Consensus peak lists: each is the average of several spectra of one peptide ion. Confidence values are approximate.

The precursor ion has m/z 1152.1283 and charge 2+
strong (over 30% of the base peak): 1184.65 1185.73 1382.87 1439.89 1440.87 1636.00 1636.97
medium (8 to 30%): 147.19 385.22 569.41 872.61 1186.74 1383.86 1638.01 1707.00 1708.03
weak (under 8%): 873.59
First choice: SAPELVAPVGPTPGGTLPLSSIDK
Chance of being right: 90%
Explained intensity: 94% | Cleavages seen: 8 of 23 | Residues whose order the peaks leave open: S1-E4, L5-V6, P8-V9, P11-T12, P13-T16, L17-D23
Annotation: y1 147.19 | y8 872.61 | y12 1184.65 | y14 1382.87 | y15 1439.89 | y17 1636.00 | y18 1707.00 | b4 385.22 | a6 569.41 | y8 13C 873.59 | y12 13C 1185.73 | y14 13C 1383.86 | y15 13C 1440.87 | y17 13C 1636.97 | y18 13C 1708.03

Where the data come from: Sample from Zea mays. Fragmentation was carried out by HCD. Fragment m/z values are accurate only to about 0.5.